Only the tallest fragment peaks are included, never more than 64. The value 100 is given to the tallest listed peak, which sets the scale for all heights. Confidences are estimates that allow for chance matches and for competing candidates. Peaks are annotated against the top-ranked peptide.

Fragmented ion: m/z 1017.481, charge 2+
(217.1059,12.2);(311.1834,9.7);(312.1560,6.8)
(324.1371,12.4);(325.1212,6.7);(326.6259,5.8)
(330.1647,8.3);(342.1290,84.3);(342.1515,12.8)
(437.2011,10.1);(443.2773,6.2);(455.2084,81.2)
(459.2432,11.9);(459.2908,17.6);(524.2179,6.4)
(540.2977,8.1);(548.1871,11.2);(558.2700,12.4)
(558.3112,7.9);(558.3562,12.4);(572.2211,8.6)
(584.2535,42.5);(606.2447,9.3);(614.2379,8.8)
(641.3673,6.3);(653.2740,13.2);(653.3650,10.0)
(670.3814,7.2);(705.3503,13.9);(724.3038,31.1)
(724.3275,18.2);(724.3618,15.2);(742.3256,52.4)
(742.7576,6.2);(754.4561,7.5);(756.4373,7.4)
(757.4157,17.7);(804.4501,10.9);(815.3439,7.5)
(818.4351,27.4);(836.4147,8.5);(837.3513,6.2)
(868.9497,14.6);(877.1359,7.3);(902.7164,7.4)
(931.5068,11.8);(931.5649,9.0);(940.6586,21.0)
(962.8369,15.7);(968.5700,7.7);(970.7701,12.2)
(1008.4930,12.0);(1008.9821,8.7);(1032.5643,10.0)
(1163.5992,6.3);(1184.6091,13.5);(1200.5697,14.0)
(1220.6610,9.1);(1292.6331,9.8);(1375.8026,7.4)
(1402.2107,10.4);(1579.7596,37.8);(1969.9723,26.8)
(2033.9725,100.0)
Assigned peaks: {"459.2432": "y3", "558.3112": "y4", "705.3503": "y5", "818.4351": "y6", "931.5068": "y7", "1579.7596": "y13", "342.1290": "b3", "455.2084": "b4", "584.2535": "b5", "540.2977": "y4-H2O", "437.2011": "b4-H2O", "1008.4930": "precursor-H2O(2+)", "1008.9821": "precursor-NH3(2+)", "312.1560": "int. SEL-H2O", "330.1647": "int. SEL"}
Match: [Formyl]-PSELETAMESLIM[Oxidation]VFHR, probable, 90%
Modified residues: formylation on the N-terminus and oxidation on M13 | Matched intensity: 35% | Backbone bonds with an ion: 8 of 16 | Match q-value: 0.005 | Precursor neutral mass: 2032.947 Da

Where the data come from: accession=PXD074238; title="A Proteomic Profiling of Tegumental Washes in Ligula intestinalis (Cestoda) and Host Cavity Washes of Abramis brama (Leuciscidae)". The sample: extract: PBS wash with protease inhibitors. enzyme=trypsin. Which instrument? timsTOF Pro.